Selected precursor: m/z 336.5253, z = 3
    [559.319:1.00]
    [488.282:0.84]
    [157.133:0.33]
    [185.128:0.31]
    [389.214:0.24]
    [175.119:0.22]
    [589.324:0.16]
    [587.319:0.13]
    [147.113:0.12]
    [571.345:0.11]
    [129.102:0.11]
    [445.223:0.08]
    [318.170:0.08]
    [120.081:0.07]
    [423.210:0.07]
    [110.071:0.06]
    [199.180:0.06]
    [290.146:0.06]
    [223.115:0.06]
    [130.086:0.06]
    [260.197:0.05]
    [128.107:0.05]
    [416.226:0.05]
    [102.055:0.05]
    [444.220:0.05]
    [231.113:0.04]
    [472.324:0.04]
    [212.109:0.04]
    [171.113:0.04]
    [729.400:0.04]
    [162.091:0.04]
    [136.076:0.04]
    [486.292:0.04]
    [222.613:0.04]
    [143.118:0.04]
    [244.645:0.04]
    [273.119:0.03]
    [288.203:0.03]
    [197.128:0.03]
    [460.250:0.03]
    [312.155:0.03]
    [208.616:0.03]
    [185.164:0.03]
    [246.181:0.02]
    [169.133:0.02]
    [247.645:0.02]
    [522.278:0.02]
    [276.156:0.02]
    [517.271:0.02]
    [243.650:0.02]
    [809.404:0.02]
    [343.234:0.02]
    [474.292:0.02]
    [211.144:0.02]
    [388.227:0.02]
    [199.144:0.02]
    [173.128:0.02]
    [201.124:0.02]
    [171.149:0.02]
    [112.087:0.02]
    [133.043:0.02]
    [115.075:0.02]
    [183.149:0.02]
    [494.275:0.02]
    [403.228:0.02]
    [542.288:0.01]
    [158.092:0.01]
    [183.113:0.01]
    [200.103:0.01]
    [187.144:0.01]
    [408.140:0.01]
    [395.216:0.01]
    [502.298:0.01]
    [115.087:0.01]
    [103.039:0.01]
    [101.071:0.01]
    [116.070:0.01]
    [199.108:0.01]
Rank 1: RHEVPIEK (0.90)
Error: -1.9 ppm
Explained intensity: 11%
Cleavages seen: 4 of 7
Neutral mass: 1006.554 Da
Peak assignments: imm E 102.055; imm H 110.071; imm R-NH3 112.087; y1-H2O 129.102; y1-NH3 130.086; y1 147.113; b3^2+ 212.109; y4^2+ 243.650; y2 276.156; a3 395.216; b3 423.210; y4 486.292; b4 522.278

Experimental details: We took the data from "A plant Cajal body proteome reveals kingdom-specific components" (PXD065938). The sample was sourced from Nicotiana benthamiana. Sample conditions: material: leaf nuclear fractions and isolated Cajal bodies; extract: fluorescence-activated sorted nuclei and particles, crosslink reversed; method: label-free, Orbitrap Exploris 480, top20 HCD; pooled peak list. enzyme=trypsin. Charge deconvolution was applied to those fragments whose charge was readable.